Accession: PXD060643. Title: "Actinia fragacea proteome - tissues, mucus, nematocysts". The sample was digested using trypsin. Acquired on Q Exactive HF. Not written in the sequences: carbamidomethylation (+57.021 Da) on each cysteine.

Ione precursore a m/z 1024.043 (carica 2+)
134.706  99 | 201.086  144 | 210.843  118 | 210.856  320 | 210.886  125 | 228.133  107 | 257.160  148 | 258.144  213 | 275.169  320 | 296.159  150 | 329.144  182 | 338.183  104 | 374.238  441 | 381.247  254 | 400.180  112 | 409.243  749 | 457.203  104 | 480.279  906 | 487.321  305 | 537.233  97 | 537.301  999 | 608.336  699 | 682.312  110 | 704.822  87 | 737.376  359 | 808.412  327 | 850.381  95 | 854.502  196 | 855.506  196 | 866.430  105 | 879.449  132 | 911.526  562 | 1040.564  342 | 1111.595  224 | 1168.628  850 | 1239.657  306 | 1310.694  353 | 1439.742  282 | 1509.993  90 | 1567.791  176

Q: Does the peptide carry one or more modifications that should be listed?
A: Yes. What should be reported: cyclisation to pyroglutamate on the N-terminus.

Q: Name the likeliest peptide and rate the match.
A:
1. [Gln->pyro-Glu]-QALLAGAEAAGAEGGPNVIVQK | 0.99

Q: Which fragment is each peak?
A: 537.301 -> b6, 480.279 -> b5, 1168.628 -> y12, 409.243 -> b4, 608.336 -> b7, 911.526 -> y9, 374.238 -> y3, 737.376 -> b8, 1310.694 -> y14, 1040.564 -> y10, 808.412 -> b9, 275.169 -> y2, 1239.657 -> y13, 487.321 -> y4, 1439.742 -> y15, 381.247 -> a4, 1111.595 -> y11, 258.144 -> y2-NH3, 855.506 -> y8+i, 854.502 -> y8, 329.144 -> internal AGAE, 1567.791 -> y17, 296.159 -> b3, 257.160 -> y2-H2O, 201.086 -> internal AE, 879.449 -> b10, 228.133 -> internal VQ